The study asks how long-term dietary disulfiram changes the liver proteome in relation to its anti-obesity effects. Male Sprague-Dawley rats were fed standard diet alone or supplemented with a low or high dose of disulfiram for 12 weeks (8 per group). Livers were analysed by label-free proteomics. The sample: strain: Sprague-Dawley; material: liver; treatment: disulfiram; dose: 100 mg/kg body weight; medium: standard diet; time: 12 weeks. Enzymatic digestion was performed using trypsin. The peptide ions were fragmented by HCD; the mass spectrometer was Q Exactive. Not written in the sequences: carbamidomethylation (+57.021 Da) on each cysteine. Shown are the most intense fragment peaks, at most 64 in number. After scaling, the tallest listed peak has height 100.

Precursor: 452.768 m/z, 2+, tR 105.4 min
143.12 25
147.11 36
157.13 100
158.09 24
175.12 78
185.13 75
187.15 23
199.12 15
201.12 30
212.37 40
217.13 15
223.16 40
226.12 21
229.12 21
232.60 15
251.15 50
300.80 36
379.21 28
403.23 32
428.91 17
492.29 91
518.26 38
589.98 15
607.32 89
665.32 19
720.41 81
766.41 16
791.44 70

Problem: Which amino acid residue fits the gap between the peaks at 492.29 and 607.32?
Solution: The gap amounts to 115.03; the matching residue is aspartate (D) at residue mass 115.03.

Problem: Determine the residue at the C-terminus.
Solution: Arginine, R.

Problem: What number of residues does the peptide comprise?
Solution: Peptide length = 8 residues.

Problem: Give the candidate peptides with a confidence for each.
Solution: IAIDIGFR, near certain

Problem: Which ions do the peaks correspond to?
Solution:
mz,ion
157.13,a2
158.09,y1-NH3
175.12,y1
185.13,b2
201.12,int(ID-CO)
229.12,int(ID)
379.21,y3
492.29,y4
607.32,y5
720.41,y6
791.44,y7